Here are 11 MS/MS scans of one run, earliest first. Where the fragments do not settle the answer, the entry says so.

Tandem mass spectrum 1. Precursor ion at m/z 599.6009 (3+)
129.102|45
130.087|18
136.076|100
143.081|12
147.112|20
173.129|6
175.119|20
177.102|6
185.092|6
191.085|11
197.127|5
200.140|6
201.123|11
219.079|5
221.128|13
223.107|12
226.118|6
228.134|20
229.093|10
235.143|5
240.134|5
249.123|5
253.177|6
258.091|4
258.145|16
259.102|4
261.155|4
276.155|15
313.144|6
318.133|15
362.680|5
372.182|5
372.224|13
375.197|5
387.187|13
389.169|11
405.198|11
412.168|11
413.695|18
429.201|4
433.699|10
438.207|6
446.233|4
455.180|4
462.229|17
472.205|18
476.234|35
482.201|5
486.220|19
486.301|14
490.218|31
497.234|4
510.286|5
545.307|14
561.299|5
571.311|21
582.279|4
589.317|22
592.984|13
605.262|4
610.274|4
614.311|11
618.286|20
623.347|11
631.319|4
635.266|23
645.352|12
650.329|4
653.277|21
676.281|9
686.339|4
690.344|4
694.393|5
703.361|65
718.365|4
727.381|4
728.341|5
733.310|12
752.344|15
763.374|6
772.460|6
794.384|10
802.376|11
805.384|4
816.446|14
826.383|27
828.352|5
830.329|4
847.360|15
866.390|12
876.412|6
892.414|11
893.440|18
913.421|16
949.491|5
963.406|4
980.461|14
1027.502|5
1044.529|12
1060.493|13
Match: NKLEEMGFNDGDANNK isolated at M+1, probable
Order not shown by the fragments: N1-E5, M6-G7, G11-D12
Marked peaks: 129.102 [y1-H2O], 147.112 [y1], 618.286 [y6], 130.087 [y1-NH3], 847.360 [y8], 733.310 [y7], 802.376 [b7], 614.311 [b5], 226.118 [b2-NH3], 375.197 [y3], 261.155 [y2], 830.329 [y8-NH3], 446.233 [y4]

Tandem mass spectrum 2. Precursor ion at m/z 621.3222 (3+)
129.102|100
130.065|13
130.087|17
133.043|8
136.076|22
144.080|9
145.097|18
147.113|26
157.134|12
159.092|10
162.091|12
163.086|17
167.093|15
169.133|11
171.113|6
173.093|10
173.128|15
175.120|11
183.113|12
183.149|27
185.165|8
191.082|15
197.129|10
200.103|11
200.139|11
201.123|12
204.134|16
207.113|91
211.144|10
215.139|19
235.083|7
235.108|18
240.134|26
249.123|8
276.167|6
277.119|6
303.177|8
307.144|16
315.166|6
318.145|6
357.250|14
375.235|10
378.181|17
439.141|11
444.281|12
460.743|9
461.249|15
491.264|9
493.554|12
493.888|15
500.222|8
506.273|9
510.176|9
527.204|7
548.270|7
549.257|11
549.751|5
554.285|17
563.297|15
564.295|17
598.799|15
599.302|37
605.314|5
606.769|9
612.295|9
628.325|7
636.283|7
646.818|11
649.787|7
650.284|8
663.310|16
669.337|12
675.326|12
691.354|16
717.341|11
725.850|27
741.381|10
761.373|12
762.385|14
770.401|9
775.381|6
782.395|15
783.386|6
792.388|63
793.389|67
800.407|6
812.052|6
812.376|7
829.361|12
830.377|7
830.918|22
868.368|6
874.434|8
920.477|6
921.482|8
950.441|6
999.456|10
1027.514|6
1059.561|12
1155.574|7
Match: ISPITGHQEQYYSPLK isolated at M+1, confident
Order not shown by the fragments: E9-Q10, P14-L15
Marked peaks: 129.102 [y1-H2O], 725.850 [y12++], 147.113 [y1], 830.918 [y14++], 136.076 [imm(Y)], 130.087 [y1-NH3], 554.285 [y14+++], 782.395 [y13++], 173.128 [a2], 357.250 [y3], 675.326 [y11++], 201.123 [b2], 444.281 [y4], 183.113 [b2-H2O], 717.341 [y12-NH3++], 646.818 [y10++], 506.273 [int. PITGH], 770.401 [y6], 874.434 [y15++], 1155.574 [y9], 1027.514 [y8]

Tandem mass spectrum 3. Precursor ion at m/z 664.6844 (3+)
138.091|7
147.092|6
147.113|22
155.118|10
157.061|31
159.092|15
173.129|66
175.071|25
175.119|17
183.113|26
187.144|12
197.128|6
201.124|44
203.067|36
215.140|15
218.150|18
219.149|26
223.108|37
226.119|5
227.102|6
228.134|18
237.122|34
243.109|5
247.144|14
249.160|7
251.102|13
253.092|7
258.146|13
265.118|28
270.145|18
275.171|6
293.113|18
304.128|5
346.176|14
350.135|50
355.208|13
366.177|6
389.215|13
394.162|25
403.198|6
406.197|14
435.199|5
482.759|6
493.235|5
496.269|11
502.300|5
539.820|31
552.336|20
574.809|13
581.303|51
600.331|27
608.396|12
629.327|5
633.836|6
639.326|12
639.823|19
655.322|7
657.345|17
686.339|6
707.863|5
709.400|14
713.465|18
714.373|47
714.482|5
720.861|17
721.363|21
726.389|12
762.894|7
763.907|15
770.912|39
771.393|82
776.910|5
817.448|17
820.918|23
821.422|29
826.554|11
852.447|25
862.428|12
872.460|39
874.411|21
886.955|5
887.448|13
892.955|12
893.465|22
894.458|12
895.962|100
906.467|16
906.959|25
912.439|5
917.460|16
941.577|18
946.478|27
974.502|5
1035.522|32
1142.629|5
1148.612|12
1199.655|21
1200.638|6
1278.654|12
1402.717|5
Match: VTSYLNNPERPAFLNQK isolated at M+1, confident
Order not shown by the fragments: P8-F13
Marked peaks: 895.962 [y15++], 173.129 [a2], 714.373 [y12++], 201.124 [b2], 770.912 [y13++], 600.331 [y10++], 946.478 [y16++], 183.113 [b2-H2O], 852.447 [y14++], 147.113 [y1], 1199.655 [y10], 270.145 [b3-H2O], 389.215 [y3], 258.146 [y2-NH3], 887.448 [y15-NH3++], 138.091 [y2++], 275.171 [y2], 502.300 [y4], 886.955 [y15-H2O++]

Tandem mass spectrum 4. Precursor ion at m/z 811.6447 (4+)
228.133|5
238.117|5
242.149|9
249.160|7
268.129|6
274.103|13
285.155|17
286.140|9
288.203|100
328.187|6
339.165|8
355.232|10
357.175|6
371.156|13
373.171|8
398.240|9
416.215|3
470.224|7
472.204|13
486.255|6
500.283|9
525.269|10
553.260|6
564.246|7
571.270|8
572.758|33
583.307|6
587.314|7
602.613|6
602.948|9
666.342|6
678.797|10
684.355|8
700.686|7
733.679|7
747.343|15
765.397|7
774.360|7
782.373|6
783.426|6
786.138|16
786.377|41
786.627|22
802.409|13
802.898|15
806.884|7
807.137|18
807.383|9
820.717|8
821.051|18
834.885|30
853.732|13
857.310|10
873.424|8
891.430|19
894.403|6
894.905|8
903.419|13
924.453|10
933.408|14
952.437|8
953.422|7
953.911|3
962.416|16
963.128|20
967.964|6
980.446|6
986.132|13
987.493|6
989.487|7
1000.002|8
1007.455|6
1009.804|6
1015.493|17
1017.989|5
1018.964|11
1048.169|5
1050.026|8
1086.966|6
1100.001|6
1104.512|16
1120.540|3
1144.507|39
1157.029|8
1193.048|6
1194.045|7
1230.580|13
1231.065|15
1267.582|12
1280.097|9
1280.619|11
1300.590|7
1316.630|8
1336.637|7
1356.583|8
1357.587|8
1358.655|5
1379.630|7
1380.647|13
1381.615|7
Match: TPSADVLVFDYTKHPSKPDPNGEC(cam)SPDLR isolated at M+1, confident
Order not shown by the fragments: T1-P2, D10-Y11, T12-K13, P15-K17, P18-D19, P20-N21, G22-E23, P26-D27, L28-R29
Marked peaks: 288.203 [y2], 1144.507 [y10], 572.758 [y10++], 834.885 [y15++], 891.430 [y23+++], 821.051 [y21+++ iso1], 807.137 [p-NH3++++], 285.155 [y5-H2O++], 1015.493 [y27+++], 747.343 [y6], 933.408 [y8], 853.732 [y22+++], 472.204 [b5], 371.156 [int. PSAD], 903.419 [y16++], 274.103 [int. SAD], 525.269 [int. PSKPD], 924.453 [y24+++], 678.797 [y12++], 807.383 [p-NH3++++ iso1], 500.283 [y4], 286.140 [b3], 602.948 [y16+++ iso1], 1280.097 [y22++], 339.165 [b4-H2O], 1050.026 [b19++], 571.270 [b6], 684.355 [b7], 1357.587 [y12 iso1], 373.171 [int. SADV], 1157.029 [y20++], 820.717 [y21+++], 1356.583 [y12], 894.905 [y16-NH3++], 806.884 [p-H2O++++], 1336.637 [y23++], 587.314 [y5], 470.224 [int. PSADV], 564.246 [y10-NH3++], 583.307 [int. PSADVL], 602.613 [y16+++], 268.129 [b3-H2O], 783.426 [b8], 328.187 [int. DVL], 357.175 [b4], 666.342 [b7-H2O], 553.260 [b6-H2O], 894.403 [y16-H2O++], 1017.989 [y18++]

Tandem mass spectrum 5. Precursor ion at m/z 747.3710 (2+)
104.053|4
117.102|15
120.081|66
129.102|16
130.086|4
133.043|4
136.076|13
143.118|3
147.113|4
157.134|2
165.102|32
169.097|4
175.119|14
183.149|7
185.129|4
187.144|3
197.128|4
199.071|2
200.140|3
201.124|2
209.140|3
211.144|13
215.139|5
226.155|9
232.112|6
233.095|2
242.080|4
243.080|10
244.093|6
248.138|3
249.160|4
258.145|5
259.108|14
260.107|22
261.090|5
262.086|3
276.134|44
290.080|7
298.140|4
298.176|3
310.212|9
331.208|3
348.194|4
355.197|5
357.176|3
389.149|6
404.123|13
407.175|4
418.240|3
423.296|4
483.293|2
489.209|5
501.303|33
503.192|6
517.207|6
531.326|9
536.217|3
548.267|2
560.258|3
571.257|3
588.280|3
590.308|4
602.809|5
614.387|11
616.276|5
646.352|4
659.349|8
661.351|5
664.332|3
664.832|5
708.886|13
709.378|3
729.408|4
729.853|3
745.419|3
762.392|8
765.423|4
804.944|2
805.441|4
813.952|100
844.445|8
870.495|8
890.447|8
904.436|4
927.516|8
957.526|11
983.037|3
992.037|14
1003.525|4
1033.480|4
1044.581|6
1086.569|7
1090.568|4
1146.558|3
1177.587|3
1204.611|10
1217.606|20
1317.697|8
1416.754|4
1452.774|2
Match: FQMELDDLPKEK isolated at M+1, confident
Order not shown by the fragments: F1-Q2, P9-E11
Marked peaks: 120.081 [imm(F)], 276.134 [b2], 501.303 [y4], 129.102 [y1-H2O], 259.108 [b2-NH3], 614.387 [y5], 957.526 [y8], 844.445 [y7], 1086.569 [y9], 389.149 [int. QME], 258.145 [y2-H2O], 355.197 [int. PKE], 664.832 [y11-H2O++ iso1], 147.113 [y1], 729.408 [y6], 130.086 [y1-NH3], 104.053 [imm(M)], 407.175 [b3], 248.138 [a2], 664.332 [y11-H2O++], 536.217 [b4], 483.293 [y4-H2O]

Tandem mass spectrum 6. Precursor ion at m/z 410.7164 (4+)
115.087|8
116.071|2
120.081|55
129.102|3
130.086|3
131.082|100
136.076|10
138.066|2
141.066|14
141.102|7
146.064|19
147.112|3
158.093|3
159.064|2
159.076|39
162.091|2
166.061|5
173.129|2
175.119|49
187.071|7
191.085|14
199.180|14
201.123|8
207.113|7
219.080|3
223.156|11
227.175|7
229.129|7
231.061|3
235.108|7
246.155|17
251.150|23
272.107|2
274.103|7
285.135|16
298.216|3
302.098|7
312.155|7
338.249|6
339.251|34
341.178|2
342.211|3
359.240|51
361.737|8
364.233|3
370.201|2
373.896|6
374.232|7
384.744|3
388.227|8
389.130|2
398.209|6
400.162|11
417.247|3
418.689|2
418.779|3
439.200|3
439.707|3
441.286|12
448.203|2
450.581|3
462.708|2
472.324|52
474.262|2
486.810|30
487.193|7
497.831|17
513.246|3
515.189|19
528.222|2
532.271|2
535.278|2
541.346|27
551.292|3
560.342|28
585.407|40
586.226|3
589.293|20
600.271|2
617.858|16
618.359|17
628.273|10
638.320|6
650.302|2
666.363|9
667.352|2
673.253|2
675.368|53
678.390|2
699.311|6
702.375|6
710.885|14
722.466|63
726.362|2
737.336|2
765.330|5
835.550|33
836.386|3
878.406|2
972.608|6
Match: MSADDFHLHLLLAR isolated at M+1, confident
Order not shown by the fragments: M1-S2
Marked peaks: 131.082 [int. SA-CO], 722.466 [y6], 120.081 [imm(F)], 675.368 [y11++], 472.324 [y4], 359.240 [y3], 175.119 [y1], 585.407 [y5], 159.076 [int. SA], 835.550 [y7], 486.810 [y8++], 560.342 [y9++], 251.150 [int. HL], 515.189 [int. DDFH], 246.155 [y2], 618.359 [y10++ iso1], 617.858 [y10++], 285.135 [int. FH], 141.066 [int. SA-H2O], 191.085 [a2], 710.885 [y12++], 199.180 [int. LL-CO], 400.162 [int. DFH], 223.156 [int. HL-CO], 666.363 [y11-H2O++], 361.737 [y6++], 227.175 [int. LL], 374.232 [y9+++ iso1], 187.071 [int. AD], 229.129 [y2-NH3], 274.103 [int. SAD], 302.098 [int. ADD], 972.608 [y8], 702.375 [y12-NH3++], 373.896 [y9+++], 158.093 [y1-NH3], 219.080 [b2], 513.246 [int. DFHL], 231.061 [int. DD], 450.581 [y11+++], 364.233 [int. LHL], 342.211 [y3-NH3], 535.278 [int. FHLH], 474.262 [y12+++], 272.107 [b3-H2O], 389.130 [int. SADD]

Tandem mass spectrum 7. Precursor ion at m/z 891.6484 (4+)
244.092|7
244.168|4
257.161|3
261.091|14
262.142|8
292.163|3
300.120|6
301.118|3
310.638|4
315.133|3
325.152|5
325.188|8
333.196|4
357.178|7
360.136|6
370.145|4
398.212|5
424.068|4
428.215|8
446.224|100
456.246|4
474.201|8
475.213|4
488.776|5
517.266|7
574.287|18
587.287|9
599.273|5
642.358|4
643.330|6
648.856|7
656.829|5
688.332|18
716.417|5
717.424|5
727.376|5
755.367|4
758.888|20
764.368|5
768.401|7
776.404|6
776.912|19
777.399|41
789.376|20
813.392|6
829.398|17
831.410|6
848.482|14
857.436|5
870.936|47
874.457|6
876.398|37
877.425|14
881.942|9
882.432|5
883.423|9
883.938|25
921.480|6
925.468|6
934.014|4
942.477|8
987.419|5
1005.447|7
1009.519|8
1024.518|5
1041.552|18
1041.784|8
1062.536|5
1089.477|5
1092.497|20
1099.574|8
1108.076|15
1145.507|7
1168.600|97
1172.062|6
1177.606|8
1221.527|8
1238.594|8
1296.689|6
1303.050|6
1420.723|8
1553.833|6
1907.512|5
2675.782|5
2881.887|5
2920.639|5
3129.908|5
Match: MEGGVLGNALQDAIDEKGDQNGEESESTNGAPSDK isolated at M+1, likely / MEGGVLGNALQDAIDEKGDQN(deam)GEESESTNGAPSDK, unlikely
Marked peaks, assuming the first: 446.224 [y4], 876.398 [y9], 789.376 [y8], 1092.497 [y11], 574.287 [y6], 688.332 [y7], 829.398 [b9], 261.091 [b2], 587.287 [b6], 1238.594 [b13-H2O], 428.215 [y4-H2O], 474.201 [b5], 942.477 [b10], 1221.527 [y12], 262.142 [y2], 517.266 [y5], 1005.447 [y10], 244.092 [int. EGG], 357.178 [int. LQD], 300.120 [int. PSD], 987.419 [y10-H2O], 315.133 [int. QDA], 301.118 [int. GDQ]

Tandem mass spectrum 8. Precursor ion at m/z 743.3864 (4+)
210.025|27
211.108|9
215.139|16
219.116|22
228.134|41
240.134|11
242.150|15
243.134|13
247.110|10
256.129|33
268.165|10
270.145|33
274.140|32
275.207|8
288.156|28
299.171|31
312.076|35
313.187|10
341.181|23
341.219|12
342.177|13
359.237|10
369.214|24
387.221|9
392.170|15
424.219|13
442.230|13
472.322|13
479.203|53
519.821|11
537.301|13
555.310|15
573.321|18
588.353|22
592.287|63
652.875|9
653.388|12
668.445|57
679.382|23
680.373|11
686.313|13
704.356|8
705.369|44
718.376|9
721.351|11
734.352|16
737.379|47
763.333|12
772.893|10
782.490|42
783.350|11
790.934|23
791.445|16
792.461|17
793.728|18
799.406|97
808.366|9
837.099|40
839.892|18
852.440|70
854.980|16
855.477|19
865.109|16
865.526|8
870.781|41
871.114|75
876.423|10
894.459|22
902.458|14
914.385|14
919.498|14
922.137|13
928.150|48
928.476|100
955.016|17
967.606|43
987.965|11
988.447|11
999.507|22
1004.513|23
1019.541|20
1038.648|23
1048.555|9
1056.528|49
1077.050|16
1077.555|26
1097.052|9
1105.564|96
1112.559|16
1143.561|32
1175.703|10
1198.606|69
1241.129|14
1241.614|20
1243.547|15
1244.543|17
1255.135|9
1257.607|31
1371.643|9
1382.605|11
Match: SVTATLWGDEAEKFEEHAGKNPVLAIR isolated at M+2, confident
Order not shown by the fragments: S1-V2, A4-T5, F14-E15, G19-K20, P22-V23, A25-R27
Marked peaks: 928.476 [y25+++ iso1], 799.406 [y21+++], 1105.564 [y20++], 1198.606 [y21++], 668.445 [y6], 928.150 [y25+++], 737.379 [y20+++], 967.606 [y9], 782.490 [y7], 837.099 [y22+++], 256.129 [int. TAT-H2O], 270.145 [b3-H2O], 274.140 [int. TAT], 288.156 [b3], 1077.555 [y19++ iso1], 341.181 [b4-H2O], 790.934 [y14++], 1038.648 [y10], 588.353 [y11++], 1019.541 [y18++], 855.477 [y15++ iso1], 573.321 [b6], 955.016 [y17++], 1077.050 [y19++], 215.139 [int. TL], 854.980 [y15++], 555.310 [b6-H2O], 919.498 [y16++], 472.322 [y4], 442.230 [b5-H2O], 519.821 [y10++], 1175.703 [y11], 359.237 [y3], 387.221 [int. TATL], 652.875 [y12++], 1255.135 [y22++], 718.376 [y19+++], 1097.052 [y20-NH3++], 1371.643 [b13-NH3]

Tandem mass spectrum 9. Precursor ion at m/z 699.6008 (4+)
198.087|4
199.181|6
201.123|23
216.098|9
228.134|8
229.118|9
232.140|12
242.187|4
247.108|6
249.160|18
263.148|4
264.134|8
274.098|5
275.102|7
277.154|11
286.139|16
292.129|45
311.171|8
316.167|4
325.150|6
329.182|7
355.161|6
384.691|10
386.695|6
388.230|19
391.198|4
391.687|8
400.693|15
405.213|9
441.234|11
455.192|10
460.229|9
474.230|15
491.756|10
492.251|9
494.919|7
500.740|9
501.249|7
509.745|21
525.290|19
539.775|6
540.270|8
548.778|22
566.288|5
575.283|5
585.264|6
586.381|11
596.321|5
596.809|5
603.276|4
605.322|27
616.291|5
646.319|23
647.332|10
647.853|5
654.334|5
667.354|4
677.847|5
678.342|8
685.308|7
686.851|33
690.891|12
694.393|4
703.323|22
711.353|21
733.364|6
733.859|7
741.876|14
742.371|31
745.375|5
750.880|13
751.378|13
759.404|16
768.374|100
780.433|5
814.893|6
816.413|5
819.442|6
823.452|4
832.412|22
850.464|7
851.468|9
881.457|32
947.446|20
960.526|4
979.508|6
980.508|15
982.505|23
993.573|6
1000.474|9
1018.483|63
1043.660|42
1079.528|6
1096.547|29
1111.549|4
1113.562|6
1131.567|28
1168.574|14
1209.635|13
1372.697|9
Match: DGTVKDSPFAIYQYLNTIGGEHGVGR isolated at M+1, confident
Order not shown by the fragments: D1-D6, G23-V24, G25-R26
Marked peaks: 768.374 [y8], 1018.483 [b10], 292.129 [int. YQ], 686.851 [y13++], 881.457 [y9], 742.371 [y14-NH3++], 1096.547 [y11], 1131.567 [b11], 605.322 [y12++], 201.123 [int. TV], 982.505 [y10], 548.778 [y11++], 703.323 [b7], 832.412 [y15++], 509.745 [b10++], 711.353 [y7], 947.446 [b9], 525.290 [y5], 388.230 [y4], 249.160 [int. IY-CO], 474.230 [b9++], 400.693 [b8++], 741.876 [y14-H2O++], 1209.635 [y12], 751.378 [y14++ iso1], 750.880 [y14++], 232.140 [y2], 277.154 [int. IY], 441.234 [y9++], 384.691 [y8++], 455.192 [int. YQY], 491.756 [y10++], 500.740 [b10-H2O++], 405.213 [int. IYQ], 1000.474 [b10-H2O], 1372.697 [y13], 216.098 [int. NT], 228.134 [int. LN], 540.270 [y11-NH3++], 264.134 [int. YQ-CO], 391.687 [b8-H2O++], 311.171 [int. LNT-H2O], 678.342 [y13-NH3++], 329.182 [int. LNT], 685.308 [b7-H2O], 1079.528 [y11-NH3], 1113.562 [b11-H2O], 355.161 [b4-H2O], 539.775 [y11-H2O++], 616.291 [b6], 596.809 [y12-NH3++], 677.847 [y13-H2O++], 654.334 [y6], 566.288 [b11++], 198.087 [int. NT-H2O], 263.148 [y5++], 391.198 [int. YLN], 316.167 [int. PFA]

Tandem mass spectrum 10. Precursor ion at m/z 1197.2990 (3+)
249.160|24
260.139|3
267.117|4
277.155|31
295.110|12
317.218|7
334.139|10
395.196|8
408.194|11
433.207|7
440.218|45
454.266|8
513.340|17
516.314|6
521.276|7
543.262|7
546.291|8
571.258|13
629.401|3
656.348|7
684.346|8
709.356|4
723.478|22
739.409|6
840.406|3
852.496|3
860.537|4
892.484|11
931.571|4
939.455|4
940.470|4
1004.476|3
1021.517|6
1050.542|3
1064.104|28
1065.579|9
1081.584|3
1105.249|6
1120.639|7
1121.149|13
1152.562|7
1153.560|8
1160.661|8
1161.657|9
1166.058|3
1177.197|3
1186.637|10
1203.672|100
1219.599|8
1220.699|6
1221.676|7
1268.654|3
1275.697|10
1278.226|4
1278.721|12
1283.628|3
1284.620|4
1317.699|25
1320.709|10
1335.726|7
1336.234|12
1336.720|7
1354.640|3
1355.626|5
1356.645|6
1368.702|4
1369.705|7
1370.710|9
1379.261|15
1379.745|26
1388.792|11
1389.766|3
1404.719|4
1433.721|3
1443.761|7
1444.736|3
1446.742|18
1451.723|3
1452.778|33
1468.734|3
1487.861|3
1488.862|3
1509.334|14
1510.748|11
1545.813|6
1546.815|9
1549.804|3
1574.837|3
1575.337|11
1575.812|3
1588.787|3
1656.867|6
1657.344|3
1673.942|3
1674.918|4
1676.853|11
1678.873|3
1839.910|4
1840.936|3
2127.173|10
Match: YLYMIFSDDSLLPLDKWVINTEAHPLPVIGK isolated at M+2, confident
Order not shown by the fragments: Y1-L2, P13-K16, T21-E22, P25-L26, P27-V28, I29-K31
Marked peaks: 440.218 [b3], 1452.778 [y26++], 277.155 [b2], 1064.104 [y19++], 249.160 [a2], 723.478 [y7], 513.340 [y5], 1379.261 [y25++], 1509.334 [y27++], 1121.149 [y20++ iso1], 571.258 [b4], 1336.234 [y24++ iso1], 1278.721 [y23++ iso1], 408.194 [int. LYM], 1575.337 [y28++ iso1], 1388.792 [y13], 1275.697 [y12], 2127.173 [y19], 1161.657 [y11], 684.346 [b5], 454.266 [int. PLDK], 1443.761 [y26-H2O++], 1120.639 [y20++], 543.262 [a4], 317.218 [y3], 1335.726 [y24++], 521.276 [int. LYMI], 656.348 [a5], 739.409 [int. PLDKWV], 1220.699 [y22++], 860.537 [y8], 931.571 [y9], 1278.226 [y23++], 1673.942 [y15], 1488.862 [y14 iso1], 1574.837 [y28++], 1177.197 [y21++], 1487.861 [y14]

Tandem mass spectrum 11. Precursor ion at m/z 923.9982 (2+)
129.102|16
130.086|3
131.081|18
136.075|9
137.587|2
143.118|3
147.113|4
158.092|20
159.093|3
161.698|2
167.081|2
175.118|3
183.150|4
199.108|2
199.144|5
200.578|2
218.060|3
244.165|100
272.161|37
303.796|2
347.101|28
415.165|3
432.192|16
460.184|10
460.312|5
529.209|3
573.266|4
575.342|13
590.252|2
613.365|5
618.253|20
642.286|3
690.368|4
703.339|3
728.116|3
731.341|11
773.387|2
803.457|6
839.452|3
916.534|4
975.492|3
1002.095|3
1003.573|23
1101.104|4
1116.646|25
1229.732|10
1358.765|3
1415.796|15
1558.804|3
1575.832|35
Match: (cam)-TIC(cam)GEILSLLDDSLIK, possible
Marked peaks: 244.165 [a2], 272.161 [b2], 1575.832 [y14], 347.101 [int. C(cam)GE], 1116.646 [y10], 1003.573 [y9], 618.253 [b5], 131.081 [a1], 432.192 [b3], 129.102 [y1-H2O], 1415.796 [y13], 575.342 [y5], 731.341 [b6], 1229.732 [y11], 460.184 [int. IC(cam)GE], 803.457 [y7], 460.312 [y4], 147.113 [y1], 916.534 [y8], 690.368 [y6], 1358.765 [y12], 1558.804 [y14-NH3], 218.060 [int. C(cam)G], 130.086 [y1-NH3]

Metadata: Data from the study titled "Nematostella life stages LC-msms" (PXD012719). In terms of species, the sample is from Nematostella vectensis. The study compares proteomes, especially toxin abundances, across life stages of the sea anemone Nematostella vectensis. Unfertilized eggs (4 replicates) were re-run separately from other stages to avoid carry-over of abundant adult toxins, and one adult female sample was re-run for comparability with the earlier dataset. Digest: trypsin. Instrument: Q Exactive (fragmentation by HCD).